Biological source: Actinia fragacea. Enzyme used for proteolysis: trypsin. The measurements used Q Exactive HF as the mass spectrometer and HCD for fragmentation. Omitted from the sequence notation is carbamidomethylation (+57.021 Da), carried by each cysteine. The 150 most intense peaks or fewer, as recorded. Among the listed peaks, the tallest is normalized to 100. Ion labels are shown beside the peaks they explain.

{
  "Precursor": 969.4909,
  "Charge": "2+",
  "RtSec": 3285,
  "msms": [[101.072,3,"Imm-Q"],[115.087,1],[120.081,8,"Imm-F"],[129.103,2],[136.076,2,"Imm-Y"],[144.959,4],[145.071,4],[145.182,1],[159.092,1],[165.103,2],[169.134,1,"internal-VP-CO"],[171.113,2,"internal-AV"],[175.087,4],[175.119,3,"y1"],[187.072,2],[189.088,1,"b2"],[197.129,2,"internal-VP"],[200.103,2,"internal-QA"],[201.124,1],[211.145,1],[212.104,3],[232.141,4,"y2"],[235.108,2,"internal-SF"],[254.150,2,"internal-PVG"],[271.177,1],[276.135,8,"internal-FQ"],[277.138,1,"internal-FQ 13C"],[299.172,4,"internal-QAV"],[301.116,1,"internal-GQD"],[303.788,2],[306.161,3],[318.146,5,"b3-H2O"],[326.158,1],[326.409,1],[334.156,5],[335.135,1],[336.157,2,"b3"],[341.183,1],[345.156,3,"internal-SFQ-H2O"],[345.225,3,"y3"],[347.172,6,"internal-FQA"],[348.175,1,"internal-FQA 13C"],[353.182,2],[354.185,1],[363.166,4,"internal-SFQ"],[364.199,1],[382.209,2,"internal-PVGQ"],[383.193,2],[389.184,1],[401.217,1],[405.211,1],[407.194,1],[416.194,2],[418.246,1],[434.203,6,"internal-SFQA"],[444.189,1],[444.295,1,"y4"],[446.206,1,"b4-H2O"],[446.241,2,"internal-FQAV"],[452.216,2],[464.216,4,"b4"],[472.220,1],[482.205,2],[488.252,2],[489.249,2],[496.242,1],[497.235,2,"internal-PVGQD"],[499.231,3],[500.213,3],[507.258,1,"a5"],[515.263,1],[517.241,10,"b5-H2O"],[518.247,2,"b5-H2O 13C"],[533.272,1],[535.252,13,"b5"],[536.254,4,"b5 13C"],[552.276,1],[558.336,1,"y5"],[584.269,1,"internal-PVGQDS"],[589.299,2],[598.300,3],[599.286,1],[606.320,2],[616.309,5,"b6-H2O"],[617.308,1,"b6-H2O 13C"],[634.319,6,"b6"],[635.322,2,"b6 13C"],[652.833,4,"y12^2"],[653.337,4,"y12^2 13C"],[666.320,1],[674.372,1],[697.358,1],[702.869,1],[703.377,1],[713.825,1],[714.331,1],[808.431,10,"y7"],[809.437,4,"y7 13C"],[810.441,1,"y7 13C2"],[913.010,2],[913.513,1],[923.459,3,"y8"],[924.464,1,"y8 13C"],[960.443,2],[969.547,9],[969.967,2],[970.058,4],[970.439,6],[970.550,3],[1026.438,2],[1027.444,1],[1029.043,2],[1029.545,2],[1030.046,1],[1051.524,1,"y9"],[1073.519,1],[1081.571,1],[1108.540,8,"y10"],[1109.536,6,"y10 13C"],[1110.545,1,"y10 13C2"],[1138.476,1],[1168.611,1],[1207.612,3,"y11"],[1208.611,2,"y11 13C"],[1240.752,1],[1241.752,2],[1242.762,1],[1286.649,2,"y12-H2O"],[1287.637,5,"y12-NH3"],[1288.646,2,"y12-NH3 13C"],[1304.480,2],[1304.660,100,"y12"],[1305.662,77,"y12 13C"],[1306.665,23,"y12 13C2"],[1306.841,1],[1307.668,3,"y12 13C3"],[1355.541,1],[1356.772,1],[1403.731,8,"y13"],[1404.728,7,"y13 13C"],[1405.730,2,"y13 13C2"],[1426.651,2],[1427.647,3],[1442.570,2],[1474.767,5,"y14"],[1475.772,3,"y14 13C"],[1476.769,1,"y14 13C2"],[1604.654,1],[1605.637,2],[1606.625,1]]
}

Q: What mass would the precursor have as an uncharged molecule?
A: 1936.967 Da, which is the difference m/z − 1.00728 multiplied by 2.

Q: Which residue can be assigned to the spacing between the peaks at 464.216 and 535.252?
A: With a residue mass of 71.037, alanine (A) matches the gap of 71.036.

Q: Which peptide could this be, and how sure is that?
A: TSFQAVPVGQDSYNVIGR
Assignment confidence: 99%
Close rivals: nothing close

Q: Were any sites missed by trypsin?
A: Zero.

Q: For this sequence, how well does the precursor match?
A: The deviation from the calculated m/z of 969.4894 is +1.5 ppm.

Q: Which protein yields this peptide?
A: Uncharacterized protein LOC116286319 (LOC116286319, A0A6P8H891, Actinia tenebrosa), residues 77 to 94.